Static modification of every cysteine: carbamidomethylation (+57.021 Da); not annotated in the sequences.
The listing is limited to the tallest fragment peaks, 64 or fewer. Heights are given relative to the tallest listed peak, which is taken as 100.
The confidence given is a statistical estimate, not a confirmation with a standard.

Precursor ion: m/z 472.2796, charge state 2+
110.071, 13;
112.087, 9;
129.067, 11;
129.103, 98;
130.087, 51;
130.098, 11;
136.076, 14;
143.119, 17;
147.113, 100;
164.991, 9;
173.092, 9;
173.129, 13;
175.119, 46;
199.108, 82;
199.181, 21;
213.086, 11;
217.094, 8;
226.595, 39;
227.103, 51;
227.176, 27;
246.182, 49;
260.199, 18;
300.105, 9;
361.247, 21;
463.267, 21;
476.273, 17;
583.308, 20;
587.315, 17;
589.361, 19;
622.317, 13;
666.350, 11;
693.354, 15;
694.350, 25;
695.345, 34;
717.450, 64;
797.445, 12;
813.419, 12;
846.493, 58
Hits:
* PEKLDTLK 0.99
Mods: none; Precursor error: +6.4 ppm; Matched intensity: 60%; Precursor neutral mass: 942.545 Da; Cleavage: one end was not made by the enzyme; Stretches of unproven order: none
Fragment ions:
ion	m/z
y1-H2O	129.103
y1-NH3	130.087
y1	147.113
a2	199.108
b2	227.103
y2	260.199
y3	361.247
p-H2O++	463.267
y4	476.273
b5	583.308
y5	589.361
b6-H2O	666.350
y6	717.450
b7	797.445
y7	846.493

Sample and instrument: The sample derives from Arabidopsis thaliana. Experimental condition: strain: Col-0; genotype: wild type; treatment: 15N metabolic labelling. Peptides were produced with trypsin as the protease. The instrument in this experiment was Orbitrap Exploris 240; ions were fragmented by HCD.